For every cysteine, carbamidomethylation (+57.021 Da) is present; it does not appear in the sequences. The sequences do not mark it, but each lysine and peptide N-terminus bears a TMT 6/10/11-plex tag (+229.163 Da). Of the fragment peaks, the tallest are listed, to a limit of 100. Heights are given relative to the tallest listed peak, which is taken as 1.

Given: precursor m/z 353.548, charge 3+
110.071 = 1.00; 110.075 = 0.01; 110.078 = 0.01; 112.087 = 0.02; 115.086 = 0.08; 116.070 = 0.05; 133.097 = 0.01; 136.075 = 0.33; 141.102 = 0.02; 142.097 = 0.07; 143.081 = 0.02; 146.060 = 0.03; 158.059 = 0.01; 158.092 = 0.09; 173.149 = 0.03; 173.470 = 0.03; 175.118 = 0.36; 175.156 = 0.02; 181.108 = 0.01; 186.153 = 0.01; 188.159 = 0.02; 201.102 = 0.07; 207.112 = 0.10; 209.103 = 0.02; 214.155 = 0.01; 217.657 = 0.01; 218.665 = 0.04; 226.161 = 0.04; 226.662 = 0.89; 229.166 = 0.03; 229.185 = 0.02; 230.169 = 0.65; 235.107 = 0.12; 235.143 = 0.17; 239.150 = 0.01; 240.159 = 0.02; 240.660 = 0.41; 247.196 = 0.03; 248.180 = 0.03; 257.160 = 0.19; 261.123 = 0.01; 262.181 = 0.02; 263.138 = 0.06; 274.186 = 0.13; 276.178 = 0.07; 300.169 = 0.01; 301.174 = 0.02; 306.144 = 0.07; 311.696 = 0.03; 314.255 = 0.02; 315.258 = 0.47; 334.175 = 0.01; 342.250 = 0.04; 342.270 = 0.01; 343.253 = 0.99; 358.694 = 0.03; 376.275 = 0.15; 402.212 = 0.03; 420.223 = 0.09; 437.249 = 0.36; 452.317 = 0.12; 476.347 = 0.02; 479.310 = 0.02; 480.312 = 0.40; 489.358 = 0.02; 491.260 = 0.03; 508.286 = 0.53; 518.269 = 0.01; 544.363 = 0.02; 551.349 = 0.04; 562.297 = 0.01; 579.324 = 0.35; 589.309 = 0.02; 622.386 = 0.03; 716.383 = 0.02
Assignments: 175.12 [y1+]; 274.19 [y2+]; 437.25 [y3+]; 508.29 [y4+]; 579.32 [y5+]; 716.38 [y6+]; 358.69 [y6++]; 343.25 [b1+]; 480.31 [b2+]; 240.66 [b2++]; 551.35 [b3+]; 276.18 [b3++]; 622.39 [b4+]; 311.70 [b4++]; 158.09 [y1-NH3+]; 257.16 [y2-NH3+]; 420.22 [y3-NH3+]; 491.26 [y4-NH3+]; 562.30 [y5-NH3+]; 315.26 [a1+]; 452.32 [a2+]; 115.09 [internal AA-CO]; 143.08 [internal AA]; 181.11 [internal HA-CO]; 207.11 [internal AY-CO]; 209.10 [internal HA]; 235.11 [internal AY]; 235.14 [internal YV-CO]; 263.14 [internal YV]; 306.14 [internal AAY]; 334.18 [internal AYV]; 110.07 [H immonium]; 112.09 [R-NH3 immonium]; 136.08 [Y immonium]; 230.17 [tag ion]
Peptide: LHAAYVR
Probability correct: 99%
Modifications: only the fixed ones
Theoretical neutral mass: 1057.6236 Da
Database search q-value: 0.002
Measured neutral mass: 1057.622 Da

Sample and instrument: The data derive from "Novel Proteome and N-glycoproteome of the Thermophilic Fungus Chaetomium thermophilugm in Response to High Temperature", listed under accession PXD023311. This one is from Thermochaetoides thermophila. Experimental condition: strain: CGMCC 3.17990; material: mycelium; medium: CCM medium; time: 3 days growth; temperature: 30, 50 and 55 °C mixed in one TMT set; fraction: 9. Proteins were digested with trypsin. Which instrument and fragmentation? Q Exactive Plus and HCD.